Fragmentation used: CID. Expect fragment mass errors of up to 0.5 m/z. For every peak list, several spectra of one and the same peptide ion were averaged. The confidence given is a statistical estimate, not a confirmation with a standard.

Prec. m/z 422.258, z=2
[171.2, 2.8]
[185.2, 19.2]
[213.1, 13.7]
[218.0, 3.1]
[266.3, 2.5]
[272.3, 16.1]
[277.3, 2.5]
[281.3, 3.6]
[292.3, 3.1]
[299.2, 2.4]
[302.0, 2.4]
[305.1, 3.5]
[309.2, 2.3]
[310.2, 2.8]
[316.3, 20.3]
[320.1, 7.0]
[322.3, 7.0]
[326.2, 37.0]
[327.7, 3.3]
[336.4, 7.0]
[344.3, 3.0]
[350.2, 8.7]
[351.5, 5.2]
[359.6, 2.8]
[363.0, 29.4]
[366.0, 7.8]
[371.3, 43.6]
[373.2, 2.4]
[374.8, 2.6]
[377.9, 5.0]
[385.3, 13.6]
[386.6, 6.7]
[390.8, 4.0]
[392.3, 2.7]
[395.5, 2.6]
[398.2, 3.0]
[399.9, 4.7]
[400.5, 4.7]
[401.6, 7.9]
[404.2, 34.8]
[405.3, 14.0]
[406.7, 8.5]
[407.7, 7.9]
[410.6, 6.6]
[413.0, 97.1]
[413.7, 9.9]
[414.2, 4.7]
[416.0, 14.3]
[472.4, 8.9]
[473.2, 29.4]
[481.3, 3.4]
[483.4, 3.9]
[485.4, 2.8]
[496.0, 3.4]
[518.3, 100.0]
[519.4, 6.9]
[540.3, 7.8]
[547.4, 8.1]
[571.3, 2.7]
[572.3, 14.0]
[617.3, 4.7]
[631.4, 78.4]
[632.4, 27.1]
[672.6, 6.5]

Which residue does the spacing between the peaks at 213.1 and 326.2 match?
Spacing 113.1 -> leucine or isoleucine (L/I), residue mass 113.1.

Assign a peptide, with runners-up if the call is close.
LVLFSHK (85%)

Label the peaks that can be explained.
185.2: a2, 213.1: b2, 316.3: y5 2+, 326.2: b3, 371.3: y3, 413.0: prec-H2O 2+, 473.2: b4, 518.3: y4, 519.4: y4 iso1, 631.4: y5, 632.4: y5 iso1

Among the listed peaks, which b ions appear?
b2, b3 and b4.

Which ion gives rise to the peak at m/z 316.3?
The annotation at m/z 316.3 is y5 2+, which stands for the last 5 residues (LFSHK), charge 2+.

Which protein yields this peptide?
Replication factor A protein 3 (ssb3, Q92374), residues 91 to 97.

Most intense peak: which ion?
That's y4 at m/z 518.3, in other words the last 4 residues (FSHK), charge 1+.